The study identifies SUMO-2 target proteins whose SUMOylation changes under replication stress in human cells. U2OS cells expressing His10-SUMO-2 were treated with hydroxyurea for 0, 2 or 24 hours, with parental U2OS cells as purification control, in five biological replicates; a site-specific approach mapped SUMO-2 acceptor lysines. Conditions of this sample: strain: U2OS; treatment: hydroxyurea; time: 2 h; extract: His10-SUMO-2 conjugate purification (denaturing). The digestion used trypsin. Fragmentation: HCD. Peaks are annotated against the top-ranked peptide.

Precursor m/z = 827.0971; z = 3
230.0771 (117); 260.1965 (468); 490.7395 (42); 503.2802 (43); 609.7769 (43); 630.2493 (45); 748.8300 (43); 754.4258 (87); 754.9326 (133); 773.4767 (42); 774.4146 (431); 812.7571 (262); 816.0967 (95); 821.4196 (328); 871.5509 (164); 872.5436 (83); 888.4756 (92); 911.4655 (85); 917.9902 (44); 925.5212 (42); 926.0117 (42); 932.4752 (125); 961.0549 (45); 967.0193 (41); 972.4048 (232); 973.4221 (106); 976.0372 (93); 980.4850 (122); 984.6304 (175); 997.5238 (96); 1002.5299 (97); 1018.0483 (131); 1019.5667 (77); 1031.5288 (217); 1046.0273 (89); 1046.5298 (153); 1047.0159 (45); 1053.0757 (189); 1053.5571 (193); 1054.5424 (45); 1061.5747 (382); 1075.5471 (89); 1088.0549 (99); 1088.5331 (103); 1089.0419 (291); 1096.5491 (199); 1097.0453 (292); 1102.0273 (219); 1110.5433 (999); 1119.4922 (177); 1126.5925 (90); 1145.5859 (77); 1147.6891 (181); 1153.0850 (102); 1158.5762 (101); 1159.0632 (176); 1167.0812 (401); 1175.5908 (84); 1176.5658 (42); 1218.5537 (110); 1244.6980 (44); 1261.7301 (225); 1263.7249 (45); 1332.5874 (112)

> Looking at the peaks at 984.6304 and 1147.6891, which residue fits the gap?
Between the peaks lies a gap of 163.0587, matching tyrosine (Y), for which the residue mass is 163.0633.

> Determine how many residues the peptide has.
Number of residues: 21.

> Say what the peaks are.
230.0771 = b2, 260.1965 = y2, 503.2802 = y4, 609.7769 = b11²⁺, 630.2493 = b6, 754.4258 = y12²⁺, 754.9326 = y12²⁺ iso1, 774.4146 = y20³⁺, 821.4196 = p-NH3³⁺, 871.5509 = y7, 925.5212 = y15²⁺, 932.4752 = b16²⁺, 961.0549 = y16²⁺, 972.4048 = b9, 980.4850 = b17-NH3²⁺, 984.6304 = y8, 1018.0483 = y17²⁺, 1046.0273 = b18²⁺, 1046.5298 = b18²⁺ iso1, 1053.0757 = y18-NH3²⁺, 1061.5747 = y18²⁺, 1102.0273 = b19-NH3²⁺, 1110.5433 = b19²⁺, 1119.4922 = b10, 1147.6891 = y9, 1158.5762 = b20-NH3²⁺, 1167.0812 = b20²⁺, 1218.5537 = b11, 1244.6980 = y10-NH3, 1261.7301 = y10, 1332.5874 = b12

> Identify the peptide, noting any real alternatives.
[Carbamyl]-DAQSNAARDFVNYLVRINEIK 99%